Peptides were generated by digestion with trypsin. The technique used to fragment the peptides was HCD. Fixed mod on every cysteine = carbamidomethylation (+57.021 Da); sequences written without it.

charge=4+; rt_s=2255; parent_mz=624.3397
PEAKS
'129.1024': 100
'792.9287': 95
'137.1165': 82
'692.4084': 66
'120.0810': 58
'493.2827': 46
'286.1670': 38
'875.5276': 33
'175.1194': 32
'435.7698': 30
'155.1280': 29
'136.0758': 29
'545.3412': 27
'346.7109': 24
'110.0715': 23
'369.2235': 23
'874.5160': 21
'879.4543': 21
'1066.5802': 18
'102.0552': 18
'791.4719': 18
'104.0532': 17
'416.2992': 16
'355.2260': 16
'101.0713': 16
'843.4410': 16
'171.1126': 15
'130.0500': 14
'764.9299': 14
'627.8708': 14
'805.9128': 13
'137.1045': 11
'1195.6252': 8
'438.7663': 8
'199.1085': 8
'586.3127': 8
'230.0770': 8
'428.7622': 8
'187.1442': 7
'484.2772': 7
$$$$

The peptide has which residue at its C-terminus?
R, arginine.

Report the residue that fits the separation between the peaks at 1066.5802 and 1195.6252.
Observed difference: 129.0450. Matching residue: glutamate (E). Residue mass: 129.0426.

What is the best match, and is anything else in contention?
RHKTTIFTDAKESSTVFELKR
Chance of being right: 0.99

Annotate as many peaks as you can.
102.0552 (E immonium), 110.0715 (H immonium), 120.0810 (F immonium), 175.1194 (y1), 346.7109 (y5²⁺), 369.2235 (b6²⁺), 416.2992 (y3), 484.2772 (b8-H2O²⁺), 493.2827 (b8²⁺), 545.3412 (y4), 586.3127 (b10²⁺), 692.4084 (y5), 791.4719 (y6), 805.9128 (y14²⁺), 843.4410 (b15-H2O²⁺), 874.5160 (y7-H2O), 879.4543 (y15²⁺), 1066.5802 (y9), 1195.6252 (y10)

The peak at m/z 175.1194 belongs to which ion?
The signal at m/z 175.1194 corresponds to y1, namely the last residue (R), charge 1+.

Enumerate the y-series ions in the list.
y1, y3, y4, y5, y6, y9, y10, y14 and y15.

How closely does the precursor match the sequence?
A theoretical m/z of 624.3408 puts the error at -1.7 ppm.

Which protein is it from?
Elongin-B (ELOB, Q15370), residues 9 to 29.